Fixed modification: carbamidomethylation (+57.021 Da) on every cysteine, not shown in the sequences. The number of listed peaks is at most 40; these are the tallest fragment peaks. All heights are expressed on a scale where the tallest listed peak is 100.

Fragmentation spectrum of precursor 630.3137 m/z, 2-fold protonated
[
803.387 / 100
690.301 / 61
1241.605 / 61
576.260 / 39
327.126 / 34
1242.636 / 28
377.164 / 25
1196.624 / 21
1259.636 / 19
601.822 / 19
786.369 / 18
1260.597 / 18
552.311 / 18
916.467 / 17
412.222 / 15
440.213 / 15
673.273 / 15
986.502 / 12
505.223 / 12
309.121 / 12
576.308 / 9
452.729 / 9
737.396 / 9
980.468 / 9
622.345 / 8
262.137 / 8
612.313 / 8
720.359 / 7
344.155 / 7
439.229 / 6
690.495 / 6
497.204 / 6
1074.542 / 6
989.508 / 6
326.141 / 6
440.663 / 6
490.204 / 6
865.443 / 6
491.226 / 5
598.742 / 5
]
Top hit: QGSALLNAQDDK
Match probability: 99%
Close rivals: nothing close
Calculated mass: 1258.6153 Da
Mass error: -2.0 ppm
Cleavages seen: 8 of 11
Source protein: protein-glutamine gamma-glutamyltransferase (LOC113065965, A0A6P6M999)
Residues: 255-266
Order taken from the database: Q1-G2, S3-A4, D11-K12
Fragment matches: y2 = 262.137, b4-H2O = 326.141, b4-NH3 = 327.126, b4 = 344.155, y3 = 377.164, b5-H2O = 439.229, b5-NH3 = 440.213, y4 = 505.223, b6-H2O = 552.311, y5 = 576.260, y6-NH3 = 673.273, y6 = 690.301, b8-H2O = 737.396, y7-NH3 = 786.369, y7 = 803.387, b9-H2O = 865.443, y8 = 916.467, b10-H2O = 980.468, y10 = 1074.542

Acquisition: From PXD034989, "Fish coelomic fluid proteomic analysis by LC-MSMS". Proteins were cut into peptides with trypsin. Instrument | timsTOF Pro.